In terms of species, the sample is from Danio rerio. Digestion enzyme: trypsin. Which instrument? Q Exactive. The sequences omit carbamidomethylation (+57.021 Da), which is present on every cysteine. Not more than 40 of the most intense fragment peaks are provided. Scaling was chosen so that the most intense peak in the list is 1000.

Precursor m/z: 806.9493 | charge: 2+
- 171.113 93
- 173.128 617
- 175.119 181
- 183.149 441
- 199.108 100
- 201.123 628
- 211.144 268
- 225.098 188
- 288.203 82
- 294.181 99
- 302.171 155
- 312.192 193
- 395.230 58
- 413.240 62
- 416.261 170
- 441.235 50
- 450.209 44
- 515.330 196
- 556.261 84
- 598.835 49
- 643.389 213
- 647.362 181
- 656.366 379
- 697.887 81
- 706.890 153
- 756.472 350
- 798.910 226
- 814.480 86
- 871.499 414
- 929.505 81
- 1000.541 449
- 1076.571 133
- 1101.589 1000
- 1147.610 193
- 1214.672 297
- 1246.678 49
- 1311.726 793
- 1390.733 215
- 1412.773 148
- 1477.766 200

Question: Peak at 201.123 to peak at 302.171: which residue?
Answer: Subtraction gives 101.048, which matches the residue mass of threonine (T) (101.048).

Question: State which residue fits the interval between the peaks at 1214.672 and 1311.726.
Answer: Subtraction gives 97.054, which matches the residue mass of proline (P) (97.053).

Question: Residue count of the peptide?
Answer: Residues: 14.

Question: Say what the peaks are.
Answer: 175.119: y1 +R, 288.203: y2 +I, 416.261: y3 +Q, 515.330: y4 +V, 643.389: y5 +Q, 756.472: y6 +L, 871.499: y7 +D, 1000.541: y8 +E, 1101.589: y9 +T, 1214.672: y10 +L, 1311.726: y11 +P, 656.366: y11++, 1412.773: y12 +T, 706.890: y12++, 201.123: b2 +TV, 302.171: b3 +T, 598.835: y10-H2O++, 647.362: y11-H2O++, 697.887: y12-H2O++, 173.128: a2, 171.113: internal TP-CO, 183.149: internal PL-CO, 199.108: internal TP, 211.144: internal PL, 294.181: internal TPL-H2O, 312.192: internal TPL, 413.240: internal TPLT, 441.235: internal PLTE, 556.261: internal PLTED

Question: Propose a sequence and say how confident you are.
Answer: TVTPLTEDLQVQIR (high)
Probable second peptide in the scan: HSGSVAFDEIVNIAR (2+, m/z 807.91): 225.098: b2, 814.480: y7, 929.505: y8, 1076.571: y9, 1147.610: y10, 1246.678: y11, 1390.733: y13, 1477.766: y14